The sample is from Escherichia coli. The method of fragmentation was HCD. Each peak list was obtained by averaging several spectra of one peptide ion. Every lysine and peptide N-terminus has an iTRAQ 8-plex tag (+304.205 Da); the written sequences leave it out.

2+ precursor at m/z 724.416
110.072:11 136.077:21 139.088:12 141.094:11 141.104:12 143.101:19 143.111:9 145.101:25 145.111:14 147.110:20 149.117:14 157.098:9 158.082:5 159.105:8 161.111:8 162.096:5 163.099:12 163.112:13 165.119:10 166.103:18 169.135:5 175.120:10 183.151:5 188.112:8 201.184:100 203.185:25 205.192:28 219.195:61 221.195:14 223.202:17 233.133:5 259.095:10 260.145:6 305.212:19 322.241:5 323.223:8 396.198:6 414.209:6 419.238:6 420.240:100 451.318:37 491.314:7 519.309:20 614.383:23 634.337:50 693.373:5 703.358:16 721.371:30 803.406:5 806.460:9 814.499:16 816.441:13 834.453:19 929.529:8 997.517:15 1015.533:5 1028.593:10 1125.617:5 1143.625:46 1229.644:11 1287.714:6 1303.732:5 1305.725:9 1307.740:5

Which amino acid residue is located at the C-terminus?
Lysine, written K.

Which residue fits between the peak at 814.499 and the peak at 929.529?
Spacing 115.030 -> aspartate (D), residue mass 115.027.

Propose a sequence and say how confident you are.
* DVDSIYK 0.99

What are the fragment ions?
420.240 [b1], 634.337 [b3], 451.318 [y1], 721.371 [b4], 614.383 [y2], 136.077 [imm Y], 519.309 [b2], 834.453 [b5], 305.212 [cleaved tag], 814.499 [y4], 703.358 [b4-H2O], 997.517 [b6], 816.441 [b5-H2O], 1028.593 [y6], 806.460 [a5], 929.529 [y5], 491.314 [a2], 693.373 [a4]

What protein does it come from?
CTP synthase (pyrG, P0A7E5), residues 240 to 246.

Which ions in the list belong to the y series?
y1, y2, y4, y5 and y6.

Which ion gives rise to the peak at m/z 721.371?
At m/z 721.371 the ion is b4, which denotes the first 4 residues (DVDS), charge 1+.